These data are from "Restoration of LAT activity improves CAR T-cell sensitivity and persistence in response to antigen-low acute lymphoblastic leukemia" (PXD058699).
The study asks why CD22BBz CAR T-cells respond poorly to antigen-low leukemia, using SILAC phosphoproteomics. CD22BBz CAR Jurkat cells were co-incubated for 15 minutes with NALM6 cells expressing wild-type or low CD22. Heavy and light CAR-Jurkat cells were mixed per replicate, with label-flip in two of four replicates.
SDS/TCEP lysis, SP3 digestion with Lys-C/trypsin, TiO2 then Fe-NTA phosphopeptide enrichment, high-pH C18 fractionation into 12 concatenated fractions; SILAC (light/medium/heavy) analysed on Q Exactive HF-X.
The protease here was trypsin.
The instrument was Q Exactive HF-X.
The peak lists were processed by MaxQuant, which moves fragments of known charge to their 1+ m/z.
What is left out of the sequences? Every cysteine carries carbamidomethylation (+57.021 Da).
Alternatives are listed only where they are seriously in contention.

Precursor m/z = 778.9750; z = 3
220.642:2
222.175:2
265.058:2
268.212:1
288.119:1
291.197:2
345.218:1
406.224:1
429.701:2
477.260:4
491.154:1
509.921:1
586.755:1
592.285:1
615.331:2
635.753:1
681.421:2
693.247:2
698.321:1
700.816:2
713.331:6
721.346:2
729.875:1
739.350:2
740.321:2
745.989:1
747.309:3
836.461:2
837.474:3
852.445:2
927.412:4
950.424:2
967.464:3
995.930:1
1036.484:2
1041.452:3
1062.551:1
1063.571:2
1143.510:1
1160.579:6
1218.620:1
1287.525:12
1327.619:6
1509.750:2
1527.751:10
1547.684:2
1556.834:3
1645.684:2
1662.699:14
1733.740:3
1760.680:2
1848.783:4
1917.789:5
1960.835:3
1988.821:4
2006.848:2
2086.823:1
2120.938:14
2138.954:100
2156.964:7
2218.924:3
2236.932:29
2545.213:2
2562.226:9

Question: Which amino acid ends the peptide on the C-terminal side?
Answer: Lysine (K)

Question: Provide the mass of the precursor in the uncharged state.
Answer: From (m/z − 1.00728) × 3 we get 2333.903 Da.

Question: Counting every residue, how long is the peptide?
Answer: 18 residues in total.

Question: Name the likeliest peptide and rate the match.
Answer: R(+6)R(+6)DCEES(ph)NMDIFDADS(ph)AK(+4) [99%]

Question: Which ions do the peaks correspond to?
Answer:
  220.64 b3++
  222.18 y2
  288.12 y5++
  291.20 y3-H3PO4
  406.22 y4-H3PO4
  429.70 b6++
  477.26 y5-H3PO4
  586.76 b9-H3PO4++
  592.29 y6-H3PO4
  635.75 b9++
  693.25 b10++
  700.82 b11-H3PO4++
  739.35 y7-H3PO4
  852.45 y8-H3PO4
  927.41 b7-H3PO4
  950.42 y8
  967.46 y9-H3PO4
  1041.45 b8-H3PO4
  1287.53 b10-H3PO4
  1547.68 b12-H3PO4
  1645.68 b12
  1662.70 b13-H3PO4
  1733.74 b14-H3PO4
  1760.68 b13
  1848.78 b15-H3PO4
  2086.82 b17-H3PO4

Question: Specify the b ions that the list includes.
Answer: b3, b6, b9, b10, b12 and b13.